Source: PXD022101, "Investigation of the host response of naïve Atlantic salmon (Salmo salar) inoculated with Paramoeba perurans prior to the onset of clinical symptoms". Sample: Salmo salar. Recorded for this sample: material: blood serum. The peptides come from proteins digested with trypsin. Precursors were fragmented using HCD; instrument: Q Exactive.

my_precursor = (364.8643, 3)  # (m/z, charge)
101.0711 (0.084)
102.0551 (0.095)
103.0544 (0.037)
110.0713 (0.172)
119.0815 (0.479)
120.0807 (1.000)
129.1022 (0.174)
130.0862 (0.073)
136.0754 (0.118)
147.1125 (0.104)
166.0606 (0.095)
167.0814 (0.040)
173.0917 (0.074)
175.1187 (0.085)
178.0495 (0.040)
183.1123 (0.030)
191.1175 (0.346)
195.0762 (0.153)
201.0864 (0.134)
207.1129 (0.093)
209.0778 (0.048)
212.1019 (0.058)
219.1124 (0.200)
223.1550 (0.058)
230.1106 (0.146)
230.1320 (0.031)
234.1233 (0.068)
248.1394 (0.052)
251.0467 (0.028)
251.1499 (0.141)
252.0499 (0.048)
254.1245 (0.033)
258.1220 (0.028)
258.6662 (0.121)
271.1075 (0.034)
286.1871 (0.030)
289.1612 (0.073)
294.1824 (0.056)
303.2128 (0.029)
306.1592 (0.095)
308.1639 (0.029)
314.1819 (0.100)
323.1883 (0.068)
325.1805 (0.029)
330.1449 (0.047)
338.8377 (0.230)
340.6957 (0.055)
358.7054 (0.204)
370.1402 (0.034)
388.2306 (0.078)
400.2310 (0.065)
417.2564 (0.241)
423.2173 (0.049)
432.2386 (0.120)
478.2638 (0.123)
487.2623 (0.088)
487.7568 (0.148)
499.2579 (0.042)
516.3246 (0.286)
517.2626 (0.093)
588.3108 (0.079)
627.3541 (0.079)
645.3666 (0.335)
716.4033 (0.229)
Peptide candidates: {"TQFAEVNRK": 0.99}
Calculated mass: 1091.5724 Da
Mass error: -1.2 ppm
Explained intensity: 61%
Cleavages seen: 7 of 8
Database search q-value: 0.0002
Source protein: EGF-like domain-containing protein (LOC106606371, A0A1S3S0Q1)
Position in protein: 104-112
Neutral mass: 1091.571 Da
Residues the ladder does not order: T1-Q2
Peak annotations:
101.07	Q immonium
102.06	E immonium
120.08	F immonium
129.10	y1-H2O
130.09	y1-NH3
147.11	y1
173.09	int. AE-CO
191.12	int. FA-CO
201.09	int. AE
212.10	b2-H2O
219.11	int. FA
230.11	b2
258.67	y4++
286.19	y2-NH3
303.21	y2
314.18	y5-H2O++
323.19	y5++
358.71	y6++
400.23	y3-NH3
417.26	y3
432.24	y7++
487.26	y8-H2O++
487.76	y8-NH3++
499.26	int. EVNR
516.32	y4
627.35	y5-H2O
645.37	y5
716.40	y6